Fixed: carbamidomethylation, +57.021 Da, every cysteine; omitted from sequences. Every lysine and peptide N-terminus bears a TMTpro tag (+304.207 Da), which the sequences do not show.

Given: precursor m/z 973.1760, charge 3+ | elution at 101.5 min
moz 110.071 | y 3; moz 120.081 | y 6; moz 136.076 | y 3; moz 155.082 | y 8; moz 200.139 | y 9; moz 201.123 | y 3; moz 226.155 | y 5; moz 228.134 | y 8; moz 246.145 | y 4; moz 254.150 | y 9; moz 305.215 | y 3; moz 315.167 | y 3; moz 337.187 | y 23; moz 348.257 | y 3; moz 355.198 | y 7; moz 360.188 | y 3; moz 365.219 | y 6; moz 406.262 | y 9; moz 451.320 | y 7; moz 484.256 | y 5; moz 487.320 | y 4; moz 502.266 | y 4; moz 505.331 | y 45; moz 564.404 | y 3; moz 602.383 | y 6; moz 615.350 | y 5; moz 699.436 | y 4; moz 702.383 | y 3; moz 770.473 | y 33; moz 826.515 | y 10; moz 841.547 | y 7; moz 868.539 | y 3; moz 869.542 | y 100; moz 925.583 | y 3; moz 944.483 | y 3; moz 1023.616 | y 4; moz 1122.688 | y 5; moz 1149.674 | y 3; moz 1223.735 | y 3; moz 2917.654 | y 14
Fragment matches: 246.145 is y2 +LN, 360.188 is y3 +N, 406.262 is b1 +T, 505.331 is b2 +V, 602.383 is b3 +P, 699.436 is b4 +P, 770.473 is b5 +A, 869.542 is b6 +V, 1023.616 is b8 +PG, 1122.688 is b9 +V, 1223.735 is b10 +T, 228.134 is y2-H2O, 487.320 is b2-H2O, 841.547 is a6, 155.082 is internal PG, 201.123 is internal VT, 254.150 is internal VPG, 315.167 is internal SIN, 355.198 is internal PGVT, 365.219 is internal VPPA, 502.266 is internal PGVTF, 615.350 is internal PGVTFL, 120.081 is immonium F, 305.215 is tag ion
Candidate sequences:
- TVPPAVPGVTFLSGGQSEEEASINLN, 0.55
- TVPPAVPGVTFLSGGQSEEEASLNLN, 0.35
Observed mass: 2916.506 Da

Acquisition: Organism: Rattus norvegicus. Sample details: material: hippocampus; time: aged (70 weeks old at start); tmt mix: ethanol gavage and water gavage rats; fraction: 1. The digestion used trypsin. Run on Q Exactive HF.